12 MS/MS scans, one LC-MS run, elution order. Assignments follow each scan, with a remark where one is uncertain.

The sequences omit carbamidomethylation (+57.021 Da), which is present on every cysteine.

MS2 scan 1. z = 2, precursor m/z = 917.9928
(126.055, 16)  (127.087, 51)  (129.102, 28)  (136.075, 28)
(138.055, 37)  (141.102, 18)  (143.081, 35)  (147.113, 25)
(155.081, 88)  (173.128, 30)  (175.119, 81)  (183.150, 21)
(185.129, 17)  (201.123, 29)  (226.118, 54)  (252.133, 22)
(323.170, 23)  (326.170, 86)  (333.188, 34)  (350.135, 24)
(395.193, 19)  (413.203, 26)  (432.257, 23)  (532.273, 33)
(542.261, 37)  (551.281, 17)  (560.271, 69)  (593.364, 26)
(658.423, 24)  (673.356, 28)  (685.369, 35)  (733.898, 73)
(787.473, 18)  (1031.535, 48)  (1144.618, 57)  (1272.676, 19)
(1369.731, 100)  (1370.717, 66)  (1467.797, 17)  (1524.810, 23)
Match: AAAPGPPQLDEELLVASR via the M+1 peak
Posterior probability: 99%
What each peak is:
| m/z | ion |
|---|---|
| 143.081 | b2 |
| 175.119 | y1 |
| 226.118 | int APG |
| 252.133 | int PGP |
| 323.170 | int PPQ |
| 333.188 | y3 |
| 432.257 | y4 |
| 551.281 | int PPQLD |
| 658.423 | y6 |
| 685.369 | y12²⁺ |
| 733.898 | y13²⁺ |
| 787.473 | y7 |
| 1031.535 | y9 |
| 1144.618 | y10 |
| 1272.676 | y11 |
| 1369.731 | y12 |

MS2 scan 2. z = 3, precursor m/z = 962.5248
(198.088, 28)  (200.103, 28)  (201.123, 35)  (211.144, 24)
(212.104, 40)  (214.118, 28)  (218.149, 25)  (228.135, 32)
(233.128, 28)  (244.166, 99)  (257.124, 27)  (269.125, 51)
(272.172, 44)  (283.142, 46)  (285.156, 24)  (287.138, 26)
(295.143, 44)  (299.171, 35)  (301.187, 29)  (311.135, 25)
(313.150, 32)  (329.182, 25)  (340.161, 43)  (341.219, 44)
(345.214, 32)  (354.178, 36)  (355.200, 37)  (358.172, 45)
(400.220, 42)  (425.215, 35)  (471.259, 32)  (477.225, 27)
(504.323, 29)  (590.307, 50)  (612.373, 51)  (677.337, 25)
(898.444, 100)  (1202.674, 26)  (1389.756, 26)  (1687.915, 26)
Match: AAGSAINAAAAASAVAQVTSPGGGHALPAVTPK via the M+1 peak
Posterior probability: 85%
Other possibilities: AAGSAIN[Deamidated]AAAAASAVAQVTSPGGGHALPAVTPK - 5%
What each peak is (first sequence):
| m/z | ion |
|---|---|
| 200.103 | b3 |
| 212.104 | int PGG |
| 214.118 | int AAA |
| 244.166 | y2 |
| 257.124 | int NAA |
| 269.125 | b4-H2O |
| 285.156 | int AAAA |
| 287.138 | b4 |
| 299.171 | int AIN |
| 329.182 | int QVT |
| 340.161 | b5-H2O |
| 345.214 | y3 |
| 358.172 | b5 |
| 400.220 | int AQVT |
| 471.259 | b6 |
| 477.225 | int PGGGHA |
| 612.373 | y6 |
| 1389.756 | y15 |
| 1687.915 | y18 |

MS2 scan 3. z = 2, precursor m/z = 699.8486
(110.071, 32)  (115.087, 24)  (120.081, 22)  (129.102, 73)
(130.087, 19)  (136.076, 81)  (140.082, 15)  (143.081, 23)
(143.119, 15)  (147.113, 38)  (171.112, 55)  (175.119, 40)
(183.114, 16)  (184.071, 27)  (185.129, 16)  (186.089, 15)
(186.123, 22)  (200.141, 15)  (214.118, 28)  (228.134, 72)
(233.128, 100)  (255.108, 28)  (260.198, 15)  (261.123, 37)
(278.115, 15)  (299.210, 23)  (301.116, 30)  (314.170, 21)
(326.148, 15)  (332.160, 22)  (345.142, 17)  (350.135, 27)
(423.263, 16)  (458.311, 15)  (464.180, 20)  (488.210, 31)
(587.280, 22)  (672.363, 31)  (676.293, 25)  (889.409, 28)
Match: IGGVDANYADYIK
Posterior probability: 65%
What each peak is:
| m/z | ion |
|---|---|
| 129.102 | y1-H2O |
| 130.087 | y1-NH3 |
| 136.076 | imm(Y) |
| 143.119 | a2 |
| 147.113 | y1 |
| 171.112 | b2 |
| 200.141 | a3 |
| 214.118 | int GGV |
| 228.134 | b3 |
| 260.198 | y2 |
| 301.116 | int DAN |
| 350.135 | int YAD |
| 423.263 | y3 |
| 464.180 | int DANY |

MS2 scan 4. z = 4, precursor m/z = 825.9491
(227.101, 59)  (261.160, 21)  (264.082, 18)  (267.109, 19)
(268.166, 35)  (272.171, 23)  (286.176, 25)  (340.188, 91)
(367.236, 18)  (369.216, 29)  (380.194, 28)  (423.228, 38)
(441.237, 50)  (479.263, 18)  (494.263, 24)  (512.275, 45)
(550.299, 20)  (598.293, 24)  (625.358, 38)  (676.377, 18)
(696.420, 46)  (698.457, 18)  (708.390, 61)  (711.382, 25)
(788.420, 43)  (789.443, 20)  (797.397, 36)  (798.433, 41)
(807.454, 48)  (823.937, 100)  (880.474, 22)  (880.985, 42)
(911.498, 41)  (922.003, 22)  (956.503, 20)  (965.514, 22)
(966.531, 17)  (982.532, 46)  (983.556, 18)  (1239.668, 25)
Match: RVLAATEAALGADHAQALTSAANLASLLQEHGK via the M+2 peak
Posterior probability: 90%
What each peak is:
| m/z | ion |
|---|---|
| 268.166 | int ALT-H2O |
| 286.176 | int ALT |
| 598.293 | y5 |
| 676.377 | y13²⁺ |
| 711.382 | y6 |
| 788.420 | b16²⁺ |
| 823.937 | b17²⁺ |
| 880.474 | b18²⁺ |
| 911.498 | y8 |
| 922.003 | b19-H2O²⁺ |
| 965.514 | y9-NH3 |
| 982.532 | y9 |
| 1239.668 | b13 |

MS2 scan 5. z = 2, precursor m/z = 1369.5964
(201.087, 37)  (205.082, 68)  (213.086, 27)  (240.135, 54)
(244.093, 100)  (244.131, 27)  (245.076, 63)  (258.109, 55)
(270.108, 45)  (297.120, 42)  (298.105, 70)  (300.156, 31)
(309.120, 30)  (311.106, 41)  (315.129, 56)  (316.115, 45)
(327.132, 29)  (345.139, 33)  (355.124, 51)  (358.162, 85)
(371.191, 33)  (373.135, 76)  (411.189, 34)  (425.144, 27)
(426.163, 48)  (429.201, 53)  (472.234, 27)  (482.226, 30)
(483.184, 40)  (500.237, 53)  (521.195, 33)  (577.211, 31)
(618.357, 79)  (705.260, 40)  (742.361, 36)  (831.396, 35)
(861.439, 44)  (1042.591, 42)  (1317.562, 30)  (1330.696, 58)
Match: EDLAALEKDFEEVGAESAEGAGEGEGE
Posterior probability: 90%
What each peak is:
| m/z | ion |
|---|---|
| 205.082 | y2 |
| 244.093 | int GEG |
| 245.076 | b2 |
| 258.109 | int GAE |
| 300.156 | int DLA |
| 315.129 | int EGAG |
| 316.115 | y3-H2O |
| 345.139 | int GAES |
| 358.162 | b3 |
| 371.191 | int DLAA |
| 373.135 | y4-H2O |
| 411.189 | b4-H2O |
| 429.201 | b4 |
| 482.226 | b5-H2O |
| 500.237 | b5 |
| 577.211 | y6 |
| 705.260 | y8 |
| 742.361 | b7 |

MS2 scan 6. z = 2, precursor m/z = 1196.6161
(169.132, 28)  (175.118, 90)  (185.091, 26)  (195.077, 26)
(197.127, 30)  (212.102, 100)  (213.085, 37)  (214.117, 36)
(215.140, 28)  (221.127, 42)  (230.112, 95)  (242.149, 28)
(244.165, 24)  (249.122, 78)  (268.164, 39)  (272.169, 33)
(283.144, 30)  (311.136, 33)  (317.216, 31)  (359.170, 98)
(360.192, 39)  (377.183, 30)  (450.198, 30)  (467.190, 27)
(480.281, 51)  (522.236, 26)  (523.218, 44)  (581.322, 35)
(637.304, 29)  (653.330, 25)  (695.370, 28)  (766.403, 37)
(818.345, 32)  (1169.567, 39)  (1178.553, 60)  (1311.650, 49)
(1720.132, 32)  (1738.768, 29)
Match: QTFYLTLAAAAASTTNANTYAVK via the M+1 peak
Posterior probability: 90%
What each peak is:
| m/z | ion |
|---|---|
| 197.127 | int LT-H2O |
| 212.102 | b2-H2O |
| 213.085 | b2-NH3 |
| 214.117 | int AAA |
| 215.140 | int LT |
| 221.127 | int TF-CO |
| 230.112 | b2 |
| 249.122 | int TF |
| 283.144 | int FY-CO |
| 311.136 | int FY |
| 317.216 | y3 |
| 359.170 | b3-H2O |
| 377.183 | b3 |
| 450.198 | int ANTY |
| 480.281 | y4 |
| 522.236 | b4-H2O |
| 523.218 | b4-NH3 |
| 581.322 | y5 |
| 653.330 | b5 |
| 695.370 | y6 |
| 766.403 | y7 |
| 1169.567 | y11 |
| 1311.650 | y13 |

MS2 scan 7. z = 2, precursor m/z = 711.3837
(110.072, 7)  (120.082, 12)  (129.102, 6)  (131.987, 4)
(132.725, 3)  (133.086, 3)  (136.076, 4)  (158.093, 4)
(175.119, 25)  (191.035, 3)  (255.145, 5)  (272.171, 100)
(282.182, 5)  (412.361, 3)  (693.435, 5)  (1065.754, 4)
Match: unidentified

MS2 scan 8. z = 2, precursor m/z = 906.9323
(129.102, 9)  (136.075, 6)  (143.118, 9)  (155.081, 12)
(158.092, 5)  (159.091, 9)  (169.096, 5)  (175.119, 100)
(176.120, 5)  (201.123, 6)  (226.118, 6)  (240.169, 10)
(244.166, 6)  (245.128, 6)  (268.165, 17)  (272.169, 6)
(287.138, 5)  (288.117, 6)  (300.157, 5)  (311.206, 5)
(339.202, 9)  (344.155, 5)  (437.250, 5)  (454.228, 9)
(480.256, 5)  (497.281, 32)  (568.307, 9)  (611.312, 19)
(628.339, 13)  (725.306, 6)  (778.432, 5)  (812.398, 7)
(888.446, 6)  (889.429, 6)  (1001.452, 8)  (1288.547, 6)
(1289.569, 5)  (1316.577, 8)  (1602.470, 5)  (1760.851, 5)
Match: TGELERAEDWEPPAGR
Posterior probability: 80%
What each peak is:
| m/z | ion |
|---|---|
| 158.092 | y1-NH3 |
| 159.091 | imm(W) |
| 169.096 | int PA |
| 175.119 | y1 |
| 176.120 | y1+i |
| 226.118 | int PAG |
| 288.117 | b3 |
| 300.157 | int GEL |
| 480.256 | y5-NH3 |
| 497.281 | y5 |
| 812.398 | y7 |
| 1001.452 | b9 |
| 1316.577 | b11 |

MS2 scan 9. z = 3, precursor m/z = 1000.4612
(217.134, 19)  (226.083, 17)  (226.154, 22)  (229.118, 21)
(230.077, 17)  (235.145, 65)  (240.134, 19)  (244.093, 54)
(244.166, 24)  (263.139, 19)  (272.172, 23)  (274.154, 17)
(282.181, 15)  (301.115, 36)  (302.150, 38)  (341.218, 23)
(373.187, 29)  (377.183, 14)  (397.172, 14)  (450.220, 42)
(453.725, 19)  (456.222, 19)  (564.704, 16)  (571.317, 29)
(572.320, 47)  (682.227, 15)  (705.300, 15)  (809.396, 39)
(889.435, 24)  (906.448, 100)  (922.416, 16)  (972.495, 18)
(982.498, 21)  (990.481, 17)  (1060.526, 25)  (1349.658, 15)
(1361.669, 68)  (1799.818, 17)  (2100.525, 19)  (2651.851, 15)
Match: YVNEGLLDNMEFFPGFAM[Oxidation]PPNTANHR via the M+2 peak
Posterior probability: 30%
Other possibilities: YVNEGLLDNM[Oxidation]EFFPGFAMPPNTANHR via the M+2 peak - 15%; YVNEGLLDN[Deamidated]M[Oxidation]EFFPGFAMPPNTANHR via the M+1 peak - 10%
What each peak is (first sequence):
| m/z | ion |
|---|---|
| 235.145 | a2 |
| 263.139 | b2 |
| 301.115 | int NEG |
| 302.150 | int FPG |
| 373.187 | int PGFA |
| 377.183 | b3 |
| 453.725 | y8²⁺ |
| 809.396 | y7 |
| 889.435 | y8-NH3 |
| 906.448 | y8 |
| 1060.526 | y10-CH4SO |
| 1361.669 | y13-CH4SO |

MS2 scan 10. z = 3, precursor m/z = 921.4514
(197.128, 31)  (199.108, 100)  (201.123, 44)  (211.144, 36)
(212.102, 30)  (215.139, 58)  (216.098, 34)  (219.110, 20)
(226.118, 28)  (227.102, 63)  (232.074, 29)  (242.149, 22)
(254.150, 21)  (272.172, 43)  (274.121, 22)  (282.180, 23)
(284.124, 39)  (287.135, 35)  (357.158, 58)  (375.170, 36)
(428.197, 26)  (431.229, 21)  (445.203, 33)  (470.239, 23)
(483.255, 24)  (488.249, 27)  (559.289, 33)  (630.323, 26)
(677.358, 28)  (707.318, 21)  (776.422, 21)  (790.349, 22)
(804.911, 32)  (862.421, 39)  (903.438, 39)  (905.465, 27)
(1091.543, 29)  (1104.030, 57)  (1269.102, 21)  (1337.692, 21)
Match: PEGSGQPLSADDRDFVWEVSQSLSR
Posterior probability: 90%
What each peak is:
| m/z | ion |
|---|---|
| 199.108 | a2 |
| 227.102 | b2 |
| 284.124 | b3 |
| 677.358 | y6 |
| 776.422 | y7 |
| 804.911 | y13²⁺ |
| 862.421 | y14²⁺ |
| 905.465 | y8 |
| 1091.543 | y9 |
| 1104.030 | y19²⁺ |
| 1337.692 | y11 |

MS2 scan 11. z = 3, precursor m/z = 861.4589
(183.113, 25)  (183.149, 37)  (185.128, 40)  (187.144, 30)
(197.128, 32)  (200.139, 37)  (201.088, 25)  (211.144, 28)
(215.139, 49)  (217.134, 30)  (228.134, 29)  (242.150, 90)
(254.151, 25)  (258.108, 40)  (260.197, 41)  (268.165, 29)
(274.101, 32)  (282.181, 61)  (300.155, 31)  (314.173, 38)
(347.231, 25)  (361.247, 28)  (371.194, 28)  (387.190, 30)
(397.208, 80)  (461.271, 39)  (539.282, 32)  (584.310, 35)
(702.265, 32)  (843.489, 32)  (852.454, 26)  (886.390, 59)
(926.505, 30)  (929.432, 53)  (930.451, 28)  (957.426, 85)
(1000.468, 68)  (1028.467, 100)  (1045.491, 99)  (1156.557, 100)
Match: DDAERDLAAAKPALDAALEALNSIK via the M+1 peak
Posterior probability: 90%
What each peak is:
| m/z | ion |
|---|---|
| 258.108 | int DAA |
| 260.197 | y2 |
| 274.101 | a3 |
| 282.181 | int PAL |
| 300.155 | int DLA |
| 314.173 | int ALE |
| 347.231 | y3 |
| 371.194 | int DLAA |
| 397.208 | int PALD |
| 461.271 | y4 |
| 539.282 | int PALDAA |
| 702.265 | b6 |
| 886.390 | b8 |
| 929.432 | a9 |
| 957.426 | b9 |
| 1000.468 | a10 |
| 1028.467 | b10 |
| 1156.557 | b11 |

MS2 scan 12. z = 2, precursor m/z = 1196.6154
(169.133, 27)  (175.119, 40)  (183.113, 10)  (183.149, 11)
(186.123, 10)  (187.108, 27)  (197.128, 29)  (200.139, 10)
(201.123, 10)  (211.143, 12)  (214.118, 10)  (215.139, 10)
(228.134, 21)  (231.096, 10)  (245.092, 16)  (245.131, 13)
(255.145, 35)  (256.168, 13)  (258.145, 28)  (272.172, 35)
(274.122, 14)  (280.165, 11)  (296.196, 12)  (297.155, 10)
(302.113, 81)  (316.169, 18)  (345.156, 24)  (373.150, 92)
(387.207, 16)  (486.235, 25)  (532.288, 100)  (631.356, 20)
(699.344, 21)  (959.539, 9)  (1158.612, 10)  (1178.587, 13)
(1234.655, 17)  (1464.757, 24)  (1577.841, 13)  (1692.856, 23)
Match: LMAALLTEDFGAPLSIAAMAAADK via the M+1 peak
Posterior probability: 50%
What each peak is:
| m/z | ion |
|---|---|
| 245.131 | b2 |
| 316.169 | b3 |
| 387.207 | b4 |
| 1158.612 | y12 |

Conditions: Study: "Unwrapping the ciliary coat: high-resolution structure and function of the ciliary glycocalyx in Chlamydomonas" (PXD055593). The sample was sourced from Chlamydomonas reinhardtii. The study characterises the ciliary glycocalyx of Chlamydomonas reinhardtii, whose main component is the mucin-like glycoprotein FMG1B, using cryo-EM, cryo-ET and proteomics, and compares wild type with fmg1b and fmg1a-fmg1b mutants. The runs deposited here are in-source CID LC-MS/MS analyses of isolated cilia from the wild-type strain, used to identify N-glycosites of FMG1B. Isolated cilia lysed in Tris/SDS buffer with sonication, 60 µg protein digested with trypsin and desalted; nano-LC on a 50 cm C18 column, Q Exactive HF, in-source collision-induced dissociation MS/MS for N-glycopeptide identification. Sample details: strain: M32; genotype: wild type; material: isolated cilia. The proteins were cleaved with trypsin. Setup: Q Exactive HF, HCD.